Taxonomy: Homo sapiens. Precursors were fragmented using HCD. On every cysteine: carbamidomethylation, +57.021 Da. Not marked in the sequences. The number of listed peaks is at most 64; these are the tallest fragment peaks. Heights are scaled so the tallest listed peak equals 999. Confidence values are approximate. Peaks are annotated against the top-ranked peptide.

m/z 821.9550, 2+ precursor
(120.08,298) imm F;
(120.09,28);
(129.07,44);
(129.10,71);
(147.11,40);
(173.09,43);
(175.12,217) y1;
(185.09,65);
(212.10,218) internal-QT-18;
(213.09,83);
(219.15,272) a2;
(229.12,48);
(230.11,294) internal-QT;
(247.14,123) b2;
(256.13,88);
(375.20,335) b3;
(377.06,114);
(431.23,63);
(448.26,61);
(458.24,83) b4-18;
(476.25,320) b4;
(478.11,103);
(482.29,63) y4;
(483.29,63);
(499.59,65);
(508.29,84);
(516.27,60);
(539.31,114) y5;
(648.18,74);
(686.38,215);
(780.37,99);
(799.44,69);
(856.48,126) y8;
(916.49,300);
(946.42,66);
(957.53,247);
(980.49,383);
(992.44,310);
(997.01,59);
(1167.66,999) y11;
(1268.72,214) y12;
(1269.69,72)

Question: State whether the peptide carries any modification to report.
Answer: Nope.

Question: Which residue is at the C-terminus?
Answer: Arginine, i.e. R.

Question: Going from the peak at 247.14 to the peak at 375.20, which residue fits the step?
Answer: Measured gap 128.06 versus residue mass 128.06: a match to glutamine (Q).

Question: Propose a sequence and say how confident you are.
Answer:
* FVQTPITGIFGGHIR	99%

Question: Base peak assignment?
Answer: m/z 1167.66 is assigned as y11, that is, the last 11 residues (PITGIFGGHIR), charge 1+.

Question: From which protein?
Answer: Ubiquitin carboxyl-terminal hydrolase 10 (USP10, Q14694), residues 597 to 611.

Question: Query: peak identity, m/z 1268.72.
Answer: m/z 1268.72 represents y12, namely the last 12 residues (TPITGIFGGHIR), charge 1+.

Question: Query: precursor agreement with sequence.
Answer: That is an error of -2.2 ppm, since the calculated m/z is 821.9568.